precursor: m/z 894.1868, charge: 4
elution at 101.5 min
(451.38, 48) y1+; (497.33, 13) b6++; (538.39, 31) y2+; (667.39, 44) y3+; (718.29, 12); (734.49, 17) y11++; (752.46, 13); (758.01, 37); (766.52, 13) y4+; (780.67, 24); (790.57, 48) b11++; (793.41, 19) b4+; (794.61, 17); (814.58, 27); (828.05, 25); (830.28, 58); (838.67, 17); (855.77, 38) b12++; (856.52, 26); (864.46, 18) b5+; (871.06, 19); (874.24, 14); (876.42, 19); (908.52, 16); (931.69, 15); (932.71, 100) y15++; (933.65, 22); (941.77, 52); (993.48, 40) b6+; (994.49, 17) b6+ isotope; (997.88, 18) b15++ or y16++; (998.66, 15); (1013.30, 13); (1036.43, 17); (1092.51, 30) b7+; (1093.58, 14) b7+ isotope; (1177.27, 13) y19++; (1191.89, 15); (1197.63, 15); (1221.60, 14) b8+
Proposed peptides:
* [TMTpro]-SHC[Trioxidation]IAEVENDEMPADLPSLAADFVESK[TMTpro] - 85%
Monoisotopic mass: 3572.7148 Da
Precursor mass error: +0.9 ppm
Cleavages seen: 12 of 26
Source protein: Albumin (ALB, P02768)
Protein positions: 311-337
Species: Homo sapiens

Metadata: The sample analysed here came from Homo sapiens. Experimental condition: material: retina (macular punch inferior to fovea); mixed in multiplex: post-mortem interval 12 h and 18 h, 7 donors; fraction: high pH fraction 22% acetonitrile. Proteins were proteolysed with trypsin. Which instrument and fragmentation? Orbitrap Eclipse and CID. The fragment scans are low resolution (about ±0.5 m/z).